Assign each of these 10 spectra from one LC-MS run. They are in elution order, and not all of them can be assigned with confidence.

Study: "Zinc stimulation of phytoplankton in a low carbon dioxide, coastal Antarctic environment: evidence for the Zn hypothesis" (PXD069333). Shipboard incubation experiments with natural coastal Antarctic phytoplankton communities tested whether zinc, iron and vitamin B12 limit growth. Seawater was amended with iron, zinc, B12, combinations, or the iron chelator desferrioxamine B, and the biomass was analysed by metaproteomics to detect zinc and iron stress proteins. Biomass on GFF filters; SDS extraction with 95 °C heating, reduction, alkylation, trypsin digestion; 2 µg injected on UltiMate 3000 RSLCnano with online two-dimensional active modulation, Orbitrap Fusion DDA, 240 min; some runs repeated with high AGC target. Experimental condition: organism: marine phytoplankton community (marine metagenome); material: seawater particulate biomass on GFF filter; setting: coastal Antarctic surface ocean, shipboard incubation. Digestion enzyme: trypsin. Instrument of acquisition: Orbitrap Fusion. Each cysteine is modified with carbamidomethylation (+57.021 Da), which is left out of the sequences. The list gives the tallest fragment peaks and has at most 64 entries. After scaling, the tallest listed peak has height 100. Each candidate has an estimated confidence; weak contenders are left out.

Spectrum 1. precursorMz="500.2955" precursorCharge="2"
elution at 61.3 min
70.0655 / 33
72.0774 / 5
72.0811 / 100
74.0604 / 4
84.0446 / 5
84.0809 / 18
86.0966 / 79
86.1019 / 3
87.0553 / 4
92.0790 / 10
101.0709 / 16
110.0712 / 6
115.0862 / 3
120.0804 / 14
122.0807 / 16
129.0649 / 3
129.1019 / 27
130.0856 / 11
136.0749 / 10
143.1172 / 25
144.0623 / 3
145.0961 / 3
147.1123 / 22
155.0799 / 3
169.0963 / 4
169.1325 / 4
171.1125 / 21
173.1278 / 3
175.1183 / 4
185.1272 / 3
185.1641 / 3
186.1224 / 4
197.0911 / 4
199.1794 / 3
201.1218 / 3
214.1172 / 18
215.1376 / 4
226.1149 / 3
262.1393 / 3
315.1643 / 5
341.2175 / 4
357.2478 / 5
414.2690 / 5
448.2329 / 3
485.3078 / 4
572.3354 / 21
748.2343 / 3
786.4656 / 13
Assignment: VNTISAGPLK
Confidence: 99%
Mass error: +0.4 ppm | Order not fixed by the main ion series: V1-N2, P8-L9
Interpreted peaks:
m/z 70.0655: Imm-P
m/z 72.0811: Imm-V
m/z 74.0604: Imm-T
m/z 84.0809: Imm-K-NH3
m/z 86.0966: Imm-L/I
m/z 87.0553: Imm-N
m/z 101.0709: internal-AG-CO
m/z 129.0649: internal-AG
m/z 129.1019: y_1-H2O+
m/z 130.0856: y_1-NH3+
m/z 147.1123: y_1+
m/z 155.0799: internal-GP
m/z 173.1278: internal-IS-CO
m/z 186.1224: a_2+
m/z 197.0911: b_2-NH3+
m/z 201.1218: internal-IS
m/z 214.1172: b_2+
m/z 215.1376: internal-TI
m/z 315.1643: b_3+
m/z 357.2478: y_3+
m/z 414.2690: y_4+
m/z 485.3078: y_5+
m/z 572.3354: y_6+
m/z 786.4656: y_8+

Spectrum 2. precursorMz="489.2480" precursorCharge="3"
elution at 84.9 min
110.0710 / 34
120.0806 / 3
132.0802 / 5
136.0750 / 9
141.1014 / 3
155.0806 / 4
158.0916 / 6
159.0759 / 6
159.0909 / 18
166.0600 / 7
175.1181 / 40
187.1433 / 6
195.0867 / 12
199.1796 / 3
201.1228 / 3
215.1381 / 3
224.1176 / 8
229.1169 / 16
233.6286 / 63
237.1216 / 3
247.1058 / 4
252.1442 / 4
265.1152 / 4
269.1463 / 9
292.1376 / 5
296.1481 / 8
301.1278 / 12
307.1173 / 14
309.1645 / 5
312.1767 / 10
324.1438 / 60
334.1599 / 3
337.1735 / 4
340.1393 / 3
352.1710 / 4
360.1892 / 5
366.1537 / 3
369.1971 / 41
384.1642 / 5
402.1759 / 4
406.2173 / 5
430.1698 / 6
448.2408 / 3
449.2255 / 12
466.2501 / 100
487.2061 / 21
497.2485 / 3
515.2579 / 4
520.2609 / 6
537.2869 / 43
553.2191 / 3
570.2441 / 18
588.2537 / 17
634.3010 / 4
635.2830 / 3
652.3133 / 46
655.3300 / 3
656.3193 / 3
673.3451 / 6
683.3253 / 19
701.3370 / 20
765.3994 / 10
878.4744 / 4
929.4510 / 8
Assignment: WHYTIIDAPGHR
Confidence: 98%
Mass error: -2.8 ppm | Order not fixed by the main ion series: W1-H2
Interpreted peaks:
m/z 110.0710: Imm-H
m/z 136.0750: Imm-Y
m/z 155.0806: internal-PG
m/z 158.0916: y_1-NH3+
m/z 159.0909: Imm-W
m/z 175.1181: y_1+
m/z 187.1433: internal-TI-CO
m/z 195.0867: internal-GH
m/z 201.1228: internal-ID-CO
m/z 215.1381: internal-TI
m/z 229.1169: internal-ID
m/z 233.6286: y_4++
m/z 237.1216: internal-YT-CO
m/z 247.1058: internal-YT-H2O
m/z 265.1152: internal-YT
m/z 269.1463: y_5++
m/z 292.1376: internal-PGH
m/z 296.1481: a_2+
m/z 301.1278: internal-HY
m/z 312.1767: y_2+
m/z 324.1438: b_2+
m/z 352.1710: y_3-NH3+
m/z 369.1971: y_3+
m/z 384.1642: internal-HYT-H2O
m/z 402.1759: internal-HYT
m/z 448.2408: y_4-H2O+
m/z 449.2255: y_4-NH3+
m/z 466.2501: y_4+
m/z 487.2061: b_3+
m/z 515.2579: internal-HYTI
m/z 520.2609: y_5-NH3+
m/z 537.2869: y_5+
m/z 570.2441: b_4-H2O+
m/z 588.2537: b_4+
m/z 634.3010: y_6-H2O+
m/z 635.2830: y_6-NH3+
m/z 652.3133: y_6+
m/z 673.3451: a_5+
m/z 683.3253: b_5-H2O+
m/z 701.3370: b_5+
m/z 765.3994: y_7+
m/z 878.4744: y_8+
m/z 929.4510: b_7+

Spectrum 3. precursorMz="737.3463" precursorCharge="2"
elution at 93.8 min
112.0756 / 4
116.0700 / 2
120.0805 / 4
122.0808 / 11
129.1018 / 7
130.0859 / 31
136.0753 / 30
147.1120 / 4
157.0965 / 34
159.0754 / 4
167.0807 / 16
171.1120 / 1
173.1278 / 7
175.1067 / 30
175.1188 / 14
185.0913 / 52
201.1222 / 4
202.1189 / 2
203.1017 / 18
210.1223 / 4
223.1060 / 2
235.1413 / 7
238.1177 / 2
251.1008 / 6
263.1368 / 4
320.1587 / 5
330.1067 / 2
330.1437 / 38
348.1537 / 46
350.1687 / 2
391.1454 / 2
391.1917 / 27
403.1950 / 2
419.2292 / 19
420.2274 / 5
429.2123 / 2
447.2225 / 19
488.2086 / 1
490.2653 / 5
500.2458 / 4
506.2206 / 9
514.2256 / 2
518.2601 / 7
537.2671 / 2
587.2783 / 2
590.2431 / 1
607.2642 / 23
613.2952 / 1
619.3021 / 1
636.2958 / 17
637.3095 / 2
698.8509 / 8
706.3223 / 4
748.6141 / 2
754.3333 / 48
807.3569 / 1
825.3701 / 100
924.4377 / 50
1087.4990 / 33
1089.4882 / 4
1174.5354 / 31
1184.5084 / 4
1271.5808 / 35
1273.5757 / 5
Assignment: TTPSYVAFTDSER
Confidence: 99%
Mass error: -0.2 ppm | Order not fixed by the main ion series: S11-E12
Interpreted peaks:
m/z 120.0805: Imm-F
m/z 136.0753: Imm-Y
m/z 171.1120: internal-VA
m/z 175.1067: a_2+
m/z 175.1188: y_1+
m/z 185.0913: b_2-H2O+
m/z 203.1017: b_2+
m/z 223.1060: internal-SY-CO
m/z 235.1413: internal-YV-CO
m/z 251.1008: internal-SY
m/z 263.1368: internal-YV
m/z 320.1587: internal-AFT
m/z 330.1437: internal-PSY-H2O
m/z 348.1537: internal-PSY
m/z 350.1687: internal-SYV
m/z 391.1917: y_3+
m/z 419.2292: internal-VAFT
m/z 447.2225: internal-PSYV
m/z 488.2086: y_4-H2O+
m/z 506.2206: y_4+
m/z 518.2601: internal-PSYVA
m/z 590.2431: y_5-NH3+
m/z 607.2642: y_5+
m/z 636.2958: y_11++
m/z 754.3333: y_6+
m/z 807.3569: y_7-H2O+
m/z 825.3701: y_7+
m/z 924.4377: y_8+
m/z 1087.4990: y_9+
m/z 1174.5354: y_10+
m/z 1271.5808: y_11+

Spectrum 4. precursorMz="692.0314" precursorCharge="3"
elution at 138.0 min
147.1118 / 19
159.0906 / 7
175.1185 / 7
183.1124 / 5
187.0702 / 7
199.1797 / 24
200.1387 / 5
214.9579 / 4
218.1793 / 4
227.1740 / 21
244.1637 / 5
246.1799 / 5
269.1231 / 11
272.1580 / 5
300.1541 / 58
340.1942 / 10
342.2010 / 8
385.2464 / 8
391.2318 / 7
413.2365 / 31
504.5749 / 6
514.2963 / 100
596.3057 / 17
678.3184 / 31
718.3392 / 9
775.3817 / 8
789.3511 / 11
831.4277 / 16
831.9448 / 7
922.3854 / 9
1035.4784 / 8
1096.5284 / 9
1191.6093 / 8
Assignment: ADILLLDEPTNHLDPGNVK
Confidence: 90%
Mass error: -0.9 ppm | Order not fixed by the main ion series: A1-D2, D7-E8, P9-D14, P15-N17
Interpreted peaks:
m/z 147.1118: y_1+
m/z 187.0702: b_2+
m/z 199.1797: internal-IL-CO
m/z 227.1740: internal-IL
m/z 246.1799: y_2+
m/z 269.1231: internal-PGN
m/z 272.1580: a_3+
m/z 300.1541: b_3+
m/z 342.2010: internal-DIL
m/z 413.2365: b_4+
m/z 514.2963: y_5+
m/z 596.3057: y_11++
m/z 678.3184: internal-PTNHLD
m/z 718.3392: y_13++
m/z 831.4277: y_15++
m/z 1191.6093: y_11+

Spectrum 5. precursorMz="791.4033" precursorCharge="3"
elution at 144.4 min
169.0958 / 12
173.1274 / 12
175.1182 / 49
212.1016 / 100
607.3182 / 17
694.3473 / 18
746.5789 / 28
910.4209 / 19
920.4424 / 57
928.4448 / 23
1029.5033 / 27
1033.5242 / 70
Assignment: SVQHVETFTPNVIEPSFGIDR
Confidence: 90%
Mass error: +3.1 ppm | Order not fixed by the main ion series: S1-F8, P10-V12, E14-P15, F17-D20
Interpreted peaks:
m/z 169.0958: b_2-H2O+
m/z 175.1182: y_1+
m/z 212.1016: internal-PN
m/z 607.3182: y_5+
m/z 694.3473: y_6+
m/z 920.4424: y_8+
m/z 928.4448: b_8+
m/z 1029.5033: b_9+
m/z 1033.5242: y_9+

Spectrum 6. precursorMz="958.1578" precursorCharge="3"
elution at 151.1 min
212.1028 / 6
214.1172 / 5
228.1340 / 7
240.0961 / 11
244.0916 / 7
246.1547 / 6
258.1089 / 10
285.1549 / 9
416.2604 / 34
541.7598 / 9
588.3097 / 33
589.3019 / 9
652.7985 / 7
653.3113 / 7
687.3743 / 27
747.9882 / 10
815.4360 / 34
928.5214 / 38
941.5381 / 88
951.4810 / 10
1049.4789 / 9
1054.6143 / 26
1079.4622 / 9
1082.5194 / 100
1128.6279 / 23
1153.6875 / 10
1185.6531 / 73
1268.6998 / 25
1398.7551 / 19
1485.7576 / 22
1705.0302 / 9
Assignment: EQIDKYDQGVQVANVGTVLQVGDGIAR
Confidence: 90%
Mass error: -7.3 ppm | Order not fixed by the main ion series: E1-Q2, I3-Q11, V12-A13, N14-V15, T17-V18, G22-D23, G24-I25, A26-R27
Interpreted peaks:
m/z 214.1172: internal-NV
m/z 228.1340: internal-VQ
m/z 240.0961: b_2-H2O+
m/z 244.0916: internal-DQ
m/z 246.1547: y_2+
m/z 258.1089: b_2+
m/z 285.1549: internal-QGV
m/z 416.2604: y_4+
m/z 588.3097: y_6+
m/z 652.7985: b_11++
m/z 687.3743: y_7+
m/z 815.4360: y_8+
m/z 928.5214: y_9+
m/z 1128.6279: y_11+
m/z 1185.6531: y_12+
m/z 1398.7551: y_14+

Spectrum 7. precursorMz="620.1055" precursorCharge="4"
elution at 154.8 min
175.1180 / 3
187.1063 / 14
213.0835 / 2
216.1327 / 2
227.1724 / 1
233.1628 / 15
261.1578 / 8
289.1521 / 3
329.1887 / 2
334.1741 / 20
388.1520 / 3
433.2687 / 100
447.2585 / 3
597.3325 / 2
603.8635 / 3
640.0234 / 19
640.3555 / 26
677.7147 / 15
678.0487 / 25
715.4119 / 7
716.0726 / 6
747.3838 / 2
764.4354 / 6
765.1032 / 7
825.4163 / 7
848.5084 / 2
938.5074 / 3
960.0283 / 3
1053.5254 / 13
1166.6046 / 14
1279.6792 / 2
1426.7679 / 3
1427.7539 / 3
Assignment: SVFIIGATNRPDIIDPAVLRPGR
Confidence: 90%
Mass error: +0.6 ppm | Order not fixed by the main ion series: S1-V2, G6-A7, T8-D12, I13-D15, P16-R20, P21-G22
Interpreted peaks:
m/z 175.1180: y_1+
m/z 187.1063: b_2+
m/z 213.0835: internal-PD
m/z 227.1724: internal-II
m/z 233.1628: internal-FI-CO
m/z 261.1578: internal-FI
m/z 329.1887: y_3+
m/z 334.1741: b_3+
m/z 433.2687: y_8++
m/z 447.2585: b_4+
m/z 597.3325: y_16+++
m/z 603.8635: y_11++
m/z 640.0234: y_18+++
m/z 640.3555: y_18+++ 13C
m/z 677.7147: y_19+++
m/z 678.0487: y_19+++ 13C
m/z 715.4119: y_20+++
m/z 764.4354: y_21+++
m/z 848.5084: y_8-NH3+

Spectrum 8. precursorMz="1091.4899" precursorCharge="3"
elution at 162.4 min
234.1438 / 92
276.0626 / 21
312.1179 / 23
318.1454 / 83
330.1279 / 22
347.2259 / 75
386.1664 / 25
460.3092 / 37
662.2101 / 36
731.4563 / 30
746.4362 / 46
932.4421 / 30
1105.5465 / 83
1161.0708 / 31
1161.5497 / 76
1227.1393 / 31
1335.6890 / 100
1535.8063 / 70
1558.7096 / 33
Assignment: EAEGCDCLQGFTMTHSLGGGTGSGMGTLLISK
Confidence: 90%
Mass error: -4.2 ppm | Order not fixed by the main ion series: E1-E3, G4-D6, C7-Q9, G10-H15, S16-L17, G18-M25, G26-L28, S31-K32
Interpreted peaks:
m/z 234.1438: y_2+
m/z 276.0626: internal-CD
m/z 312.1179: b_3-H2O+
m/z 330.1279: b_3+
m/z 347.2259: y_3+
m/z 460.3092: y_4+
m/z 662.2101: b_6+
m/z 731.4563: y_7+
m/z 1105.5465: y_23++
m/z 1161.0708: y_24-NH3++
m/z 1335.6890: y_15+
m/z 1535.8063: y_17+

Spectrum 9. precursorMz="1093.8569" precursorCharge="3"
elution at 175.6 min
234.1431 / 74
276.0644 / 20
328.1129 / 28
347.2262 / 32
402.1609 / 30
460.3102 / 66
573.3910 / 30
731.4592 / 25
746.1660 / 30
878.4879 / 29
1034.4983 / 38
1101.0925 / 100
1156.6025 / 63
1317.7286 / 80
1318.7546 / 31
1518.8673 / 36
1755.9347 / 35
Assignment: ETEGCDCLQGFQVTHSIGGGTGSGLGTLLISK
Confidence: 60%
Interpreted peaks:
m/z 234.1431: y_2+
m/z 276.0644: internal-CD
m/z 347.2262: y_3+
m/z 460.3102: y_4+
m/z 573.3910: y_5+
m/z 731.4592: y_7+
m/z 1317.7286: y_15+
m/z 1755.9347: y_19+

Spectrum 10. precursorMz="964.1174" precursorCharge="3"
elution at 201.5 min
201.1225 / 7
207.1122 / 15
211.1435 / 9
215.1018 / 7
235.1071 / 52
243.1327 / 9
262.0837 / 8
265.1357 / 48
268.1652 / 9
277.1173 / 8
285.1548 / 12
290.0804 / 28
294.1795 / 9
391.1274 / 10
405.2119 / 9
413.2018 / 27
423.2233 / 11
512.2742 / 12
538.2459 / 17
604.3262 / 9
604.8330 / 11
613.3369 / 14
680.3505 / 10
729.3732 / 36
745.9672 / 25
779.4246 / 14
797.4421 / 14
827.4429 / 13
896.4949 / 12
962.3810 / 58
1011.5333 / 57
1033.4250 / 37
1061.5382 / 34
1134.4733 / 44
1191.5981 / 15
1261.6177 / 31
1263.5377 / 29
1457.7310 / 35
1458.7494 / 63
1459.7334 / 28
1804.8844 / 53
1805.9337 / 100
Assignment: VPTVDVSVVDLTCELETACTYDEFK
Confidence: 90%
Mass error: +0.1 ppm | Order not fixed by the main ion series: V1-D5, V6-V8, L11-L15, C19-Y21, F24-K25
Interpreted peaks:
m/z 294.1795: y_2+
m/z 391.1274: internal-TCE
m/z 405.2119: y_3-H2O+
m/z 413.2018: internal-PTVD
m/z 423.2233: y_3+
m/z 512.2742: b_5+
m/z 538.2459: y_4+
m/z 680.3505: b_7-H2O+
m/z 779.4246: b_8-H2O+
m/z 797.4421: b_8+
m/z 896.4949: b_9+
m/z 962.3810: y_7+
m/z 1011.5333: b_10+
m/z 1033.4250: y_8+
m/z 1134.4733: y_9+
m/z 1263.5377: y_10+